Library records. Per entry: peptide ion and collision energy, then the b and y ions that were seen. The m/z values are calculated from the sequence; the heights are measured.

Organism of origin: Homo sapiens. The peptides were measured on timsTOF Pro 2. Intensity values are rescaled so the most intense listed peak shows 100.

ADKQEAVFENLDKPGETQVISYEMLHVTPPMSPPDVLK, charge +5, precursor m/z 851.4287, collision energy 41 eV
260.1969	38	y2
315.1663	46	b3
359.2653	39	y3
443.2249	38	b4
445.2243	43	b8++
474.2922	23	y4
492.2652	49	y9++
540.7916	100	y10++
566.7671	52	b10++
571.3450	49	y5
572.2675	39	b5
591.3154	44	y11++
623.3091	35	b11++
643.3046	53	b6
668.3978	62	y6
742.3730	48	b7
744.8701	74	b13++
755.4298	51	y7
765.9211	48	y14++
793.3965	28	b14++
831.4413	49	y15++
886.4285	26	b16++
886.4703	16	y8
889.4414	39	b8
895.9626	25	y16++
936.9523	85	b17++
977.4943	54	y17++
983.5230	35	y9
1000.9816	75	b18++
1018.4840	35	b9
1021.0103	74	y18++
1050.5159	39	b19++
1077.5524	43	y19++
1080.5758	25	y10
1107.0579	34	b20++
1127.0865	40	y20++
1132.5270	36	b10
1181.6234	56	y11
1241.6396	50	y22++
1245.6110	10	b11
1280.6919	20	y12
1360.6379	44	b12
1417.7509	30	y13

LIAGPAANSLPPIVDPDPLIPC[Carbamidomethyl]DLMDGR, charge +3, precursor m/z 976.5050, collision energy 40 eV
643.8152	63	y11++
807.3685	54	y14++
908.5200	49	b10
963.4023	100	y8
1010.4976	60	y18++
1076.4863	30	y9
1401.6501	24	y12
1429.8049	41	b15
1498.7029	8	y13

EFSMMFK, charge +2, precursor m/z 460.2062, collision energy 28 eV
277.1183	40	b2
294.1812	97	y2
425.2217	62	y3
556.2622	44	y4
643.2942	100	y5
790.3626	51	y6

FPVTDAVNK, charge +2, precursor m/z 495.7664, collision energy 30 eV
245.1284	17	b2
261.1557	17	y2
344.1969	8	b3
360.2242	20	y3
431.2613	12	y4
546.2882	41	y5
560.2715	16	b5
631.3086	23	b6
647.3359	71	y6
730.3770	17	b7
746.4043	100	y7
843.4570	34	y8
844.4199	12	b8